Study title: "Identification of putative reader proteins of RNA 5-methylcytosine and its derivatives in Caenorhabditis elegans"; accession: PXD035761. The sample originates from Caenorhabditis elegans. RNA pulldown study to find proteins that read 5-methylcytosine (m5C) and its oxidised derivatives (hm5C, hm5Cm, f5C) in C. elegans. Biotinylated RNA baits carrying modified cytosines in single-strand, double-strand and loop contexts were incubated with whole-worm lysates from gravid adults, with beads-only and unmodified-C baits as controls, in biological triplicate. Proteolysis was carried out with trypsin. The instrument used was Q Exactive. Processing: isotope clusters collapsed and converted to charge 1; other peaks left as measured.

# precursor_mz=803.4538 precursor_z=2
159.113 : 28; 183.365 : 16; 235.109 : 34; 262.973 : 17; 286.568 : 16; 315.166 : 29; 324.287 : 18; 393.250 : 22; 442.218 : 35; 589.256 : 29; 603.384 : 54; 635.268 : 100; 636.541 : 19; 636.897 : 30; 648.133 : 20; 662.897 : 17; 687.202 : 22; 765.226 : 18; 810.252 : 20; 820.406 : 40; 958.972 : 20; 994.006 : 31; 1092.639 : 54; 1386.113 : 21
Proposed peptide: SVQQAFQTLPLFVK, probability 0.90
PTMs: none
Calculated monoisotopic mass: 1604.8926 Da
Cleavages seen: 4 of 13
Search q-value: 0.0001
Order not fixed by the main ion series: S1-Q3, Q4-A5, F6-L9, P10-L11, F12-K14
What each peak is: {"393.25": "y3 +FVK", "603.38": "y5 +PL", "1092.64": "y9", "315.17": "b3 +SVQ", "159.11": "a2"}